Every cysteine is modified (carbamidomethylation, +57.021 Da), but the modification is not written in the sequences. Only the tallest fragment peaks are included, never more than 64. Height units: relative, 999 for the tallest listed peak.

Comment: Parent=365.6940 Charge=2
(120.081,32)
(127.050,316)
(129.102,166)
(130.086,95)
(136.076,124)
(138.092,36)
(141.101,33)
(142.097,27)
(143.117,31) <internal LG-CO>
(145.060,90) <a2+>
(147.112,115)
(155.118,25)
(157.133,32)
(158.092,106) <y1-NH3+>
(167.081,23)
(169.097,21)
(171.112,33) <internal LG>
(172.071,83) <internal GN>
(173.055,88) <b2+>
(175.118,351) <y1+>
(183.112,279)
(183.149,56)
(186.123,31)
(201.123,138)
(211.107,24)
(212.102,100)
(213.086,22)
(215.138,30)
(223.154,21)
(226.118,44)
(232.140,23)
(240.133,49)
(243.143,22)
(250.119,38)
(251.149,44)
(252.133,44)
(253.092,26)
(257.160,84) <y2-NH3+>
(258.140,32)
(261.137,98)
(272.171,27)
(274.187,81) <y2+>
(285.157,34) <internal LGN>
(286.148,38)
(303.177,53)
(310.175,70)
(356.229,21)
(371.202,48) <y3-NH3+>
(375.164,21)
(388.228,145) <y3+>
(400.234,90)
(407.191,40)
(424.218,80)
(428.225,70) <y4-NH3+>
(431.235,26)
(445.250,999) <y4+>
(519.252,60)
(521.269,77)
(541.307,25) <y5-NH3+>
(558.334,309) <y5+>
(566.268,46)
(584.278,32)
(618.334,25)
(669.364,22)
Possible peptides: {"GDLGNVR": "very strong, 98%"}
Chemical formula: C29H51N11O11
Monoisotopic mass: 729.3770 Da
Backbone bonds with an ion: 5 of 6
Source protein: Copper chaperone for superoxide dismutase (Ccs, Q9WU84)
Location: 166-172
Organism: Mus musculus
Precursor neutral mass: 729.373 Da
Order not shown by the fragments: G1-D2

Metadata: Source organism: Mus musculus. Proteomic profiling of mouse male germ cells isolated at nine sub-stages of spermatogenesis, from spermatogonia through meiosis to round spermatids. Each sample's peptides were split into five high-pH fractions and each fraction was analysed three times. Sample details: material: male germ cells; time: round spermatids; fraction: fraction 1. Proteolysis was carried out with trypsin. Instrument used: Q Exactive HF. Fragmentation used: HCD.